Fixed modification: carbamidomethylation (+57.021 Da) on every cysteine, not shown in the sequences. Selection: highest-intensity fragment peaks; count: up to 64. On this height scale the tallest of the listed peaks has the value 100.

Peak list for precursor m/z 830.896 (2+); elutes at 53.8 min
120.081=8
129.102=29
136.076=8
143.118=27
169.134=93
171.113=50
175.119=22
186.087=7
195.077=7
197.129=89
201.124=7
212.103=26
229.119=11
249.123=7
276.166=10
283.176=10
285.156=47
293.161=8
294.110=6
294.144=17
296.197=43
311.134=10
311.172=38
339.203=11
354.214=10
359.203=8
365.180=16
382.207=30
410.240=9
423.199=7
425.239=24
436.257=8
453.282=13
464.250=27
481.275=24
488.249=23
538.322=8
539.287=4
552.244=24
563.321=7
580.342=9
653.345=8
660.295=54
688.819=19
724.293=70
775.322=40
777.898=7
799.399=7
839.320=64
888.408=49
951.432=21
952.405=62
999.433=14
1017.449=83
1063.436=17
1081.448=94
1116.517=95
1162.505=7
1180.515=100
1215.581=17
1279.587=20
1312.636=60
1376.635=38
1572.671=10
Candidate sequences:
* VANPVVELDGDEM(+15.99)TR (prob. 99%)
Elemental formula: C68H113N19O27S | Calculated mass: 1659.7774 Da | Intensity explained: 89% | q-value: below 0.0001 | Organism: Dreissena polymorpha | Order taken from the database: V1-A2, G10-D11
Peak annotations:
120.081=8 ?
129.102=29 ?
136.076=8 ?
143.118=27 a2
169.134=93 PV-CO internal
171.113=50 b2
175.119=22 y1
186.087=7 AN internal
195.077=7 ?
197.129=89 PV internal
201.124=7 VE-CO internal
212.103=26 NP internal
229.119=11 VE internal
249.123=7 ?
276.166=10 y2
283.176=10 ?
285.156=47 b3
293.161=8 ?
294.110=6 ?
294.144=17 ?
296.197=43 PVV internal
311.134=10 ?
311.172=38 NPV internal
339.203=11 ?
354.214=10 a4
359.203=8 y3-CH4SO
365.180=16 b4-NH3
382.207=30 b4
410.240=9 NPVV internal
423.199=7 y3
425.239=24 PVVE internal
436.257=8 ?
453.282=13 a5
464.250=27 b5-NH3
481.275=24 b5
488.249=23 y4-CH4SO
538.322=8 PVVEL internal
539.287=4 ?
552.244=24 y4
563.321=7 b6-NH3
580.342=9 b6
653.345=8 ?
660.295=54 y6-CH4SO
688.819=19 y12 2+
724.293=70 y6
775.322=40 y7-CH4SO
777.898=7 ?
799.399=7 ?
839.320=64 y7
888.408=49 y8-CH4SO
951.432=21 ?
952.405=62 y8
999.433=14 ?
1017.449=83 y9-CH4SO
1063.436=17 y9-H2O
1081.448=94 y9
1116.517=95 y10-CH4SO
1162.505=7 y10-H2O
1180.515=100 y10
1215.581=17 y11-CH4SO
1279.587=20 y11
1312.636=60 y12-CH4SO
1376.635=38 y12
1572.671=10 ?

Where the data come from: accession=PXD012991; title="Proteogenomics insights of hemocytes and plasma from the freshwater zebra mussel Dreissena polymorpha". The sample material stems from Dreissena polymorpha. The sample was digested using trypsin. Mass spectrometer: Q Exactive.